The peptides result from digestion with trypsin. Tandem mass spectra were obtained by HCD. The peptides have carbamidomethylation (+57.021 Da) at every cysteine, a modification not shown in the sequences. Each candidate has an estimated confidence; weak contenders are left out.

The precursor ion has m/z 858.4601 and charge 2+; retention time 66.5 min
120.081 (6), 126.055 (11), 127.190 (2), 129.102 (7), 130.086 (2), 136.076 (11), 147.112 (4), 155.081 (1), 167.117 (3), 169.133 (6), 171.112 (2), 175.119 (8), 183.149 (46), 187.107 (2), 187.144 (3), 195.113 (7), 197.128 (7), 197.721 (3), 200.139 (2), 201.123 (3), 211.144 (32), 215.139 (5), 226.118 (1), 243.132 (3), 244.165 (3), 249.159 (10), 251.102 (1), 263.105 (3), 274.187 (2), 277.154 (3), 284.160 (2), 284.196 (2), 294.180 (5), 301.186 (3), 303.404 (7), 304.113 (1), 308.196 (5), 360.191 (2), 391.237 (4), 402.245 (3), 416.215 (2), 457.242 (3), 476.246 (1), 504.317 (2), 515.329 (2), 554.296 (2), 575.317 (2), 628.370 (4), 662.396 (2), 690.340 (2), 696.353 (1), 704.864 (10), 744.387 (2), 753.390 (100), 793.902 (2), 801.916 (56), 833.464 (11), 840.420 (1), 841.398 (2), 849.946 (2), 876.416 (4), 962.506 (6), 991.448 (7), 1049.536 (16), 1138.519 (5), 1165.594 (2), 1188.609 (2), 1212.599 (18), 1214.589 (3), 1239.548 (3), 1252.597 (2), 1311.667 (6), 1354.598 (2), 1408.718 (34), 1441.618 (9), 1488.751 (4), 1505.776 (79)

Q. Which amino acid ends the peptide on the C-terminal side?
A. That is arginine (R).

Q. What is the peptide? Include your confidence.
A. LPPPVYSEGNFIQVR
Match confidence: near certain

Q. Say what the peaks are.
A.
| m/z | ion |
|---|---|
| 753.390 | y(13)^2 |
| 1505.776 | y(13) |
| 801.916 | y(14)^2 |
| 183.149 | a(2) |
| 1408.718 | y(12) |
| 211.144 | b(2) |
| 1212.599 | y(10) |
| 1049.536 | y(9) |
| 136.076 | Imm-Y |
| 833.464 | y(7) |
| 704.864 | y(12)^2 |
| 175.119 | y(1) |
| 197.128 | internal-PV |
| 195.113 | internal-PP |
| 962.506 | y(8) |
| 1311.667 | y(11) |
| 169.133 | internal-PV-CO |
| 120.081 | Imm-F |
| 308.196 | b(3) |
| 294.180 | internal-PPV |
| 391.237 | internal-PPPV |
| 1488.751 | y(13)-NH3 |
| 457.242 | internal-PPVY |
| 167.117 | internal-PP-CO |
| 402.245 | y(3) |
| 274.187 | y(2) |
| 849.946 | precursor-NH3^2 |
| 744.387 | y(13)-H2O^2 |
| 662.396 | y(5) |
| 515.329 | y(4) |
| 554.296 | internal-PPPVY |
| 360.191 | internal-PVY |
| 504.317 | b(5) |
| 696.353 | y(12)-NH3^2 |
| 251.102 | internal-YS |

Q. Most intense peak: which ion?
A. m/z 753.390 is identified as y(13)^2, representing the last 13 residues (PPVYSEGNFIQVR), charge 2+.